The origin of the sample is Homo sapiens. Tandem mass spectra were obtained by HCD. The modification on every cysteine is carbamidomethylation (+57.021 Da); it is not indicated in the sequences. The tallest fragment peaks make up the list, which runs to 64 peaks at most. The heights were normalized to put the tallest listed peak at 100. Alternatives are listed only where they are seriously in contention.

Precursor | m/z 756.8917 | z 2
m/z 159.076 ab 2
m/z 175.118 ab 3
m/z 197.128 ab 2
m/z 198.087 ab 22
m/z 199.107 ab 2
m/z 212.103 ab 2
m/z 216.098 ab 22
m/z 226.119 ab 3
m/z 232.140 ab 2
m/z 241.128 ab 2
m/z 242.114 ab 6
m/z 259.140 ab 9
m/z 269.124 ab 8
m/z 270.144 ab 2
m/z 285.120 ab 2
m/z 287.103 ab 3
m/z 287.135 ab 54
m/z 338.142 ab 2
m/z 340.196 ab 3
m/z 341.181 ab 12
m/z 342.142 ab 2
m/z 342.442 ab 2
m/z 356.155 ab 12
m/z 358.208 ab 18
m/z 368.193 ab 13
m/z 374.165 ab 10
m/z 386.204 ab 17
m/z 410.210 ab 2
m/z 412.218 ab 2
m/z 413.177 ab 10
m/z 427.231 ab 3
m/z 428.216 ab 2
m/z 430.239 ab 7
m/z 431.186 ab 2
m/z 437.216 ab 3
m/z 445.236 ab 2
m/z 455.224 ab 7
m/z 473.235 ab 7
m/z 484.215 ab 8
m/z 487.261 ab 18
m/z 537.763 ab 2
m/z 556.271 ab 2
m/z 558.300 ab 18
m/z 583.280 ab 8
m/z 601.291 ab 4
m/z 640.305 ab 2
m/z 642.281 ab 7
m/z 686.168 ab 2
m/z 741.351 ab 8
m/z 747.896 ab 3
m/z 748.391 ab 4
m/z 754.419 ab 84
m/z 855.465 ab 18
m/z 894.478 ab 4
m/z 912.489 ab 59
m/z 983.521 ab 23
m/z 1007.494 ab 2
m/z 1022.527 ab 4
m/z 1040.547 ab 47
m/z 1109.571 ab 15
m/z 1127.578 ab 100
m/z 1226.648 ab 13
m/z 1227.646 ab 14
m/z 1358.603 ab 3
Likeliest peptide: GSAAVSGAGTPVAGPTGR [secure]
Mods: none | Calculated mass: 1511.7692 Da | Precursor error: -0.2 ppm | Backbone bonds with an ion: 13 of 17 | Protein match: SNARE-associated protein Snapin (SNAPIN, O95295) | Species: Homo sapiens | Precursor neutral mass: 1511.769 Da
Marked peaks: {"y13": 1127.578, "y8": 754.419, "y10": 912.489, "b4": 287.135, "y12": 1040.547, "y11": 983.521, "b3-18": 198.087, "b3": 216.098, "y5": 487.261, "y9": 855.465, "a5": 358.208, "y6": 558.300, "b5": 386.204, "y13-18": 1109.571, "y14 iso1": 1227.646, "b5-18": 368.193, "y14": 1226.648, "a4": 259.140, "b10-18": 741.351, "b8-18": 583.280, "b4-18": 269.124, "b6": 473.235, "b6-18": 455.224, "y4": 430.239, "y12-18": 1022.527, "y10-18": 894.478, "b8": 601.291, "y1": 175.118, "internal AGP": 226.119, "internal TP": 199.107, "y2": 232.140, "b9-18": 640.305, "internal PV": 197.128, "internal SA": 159.076}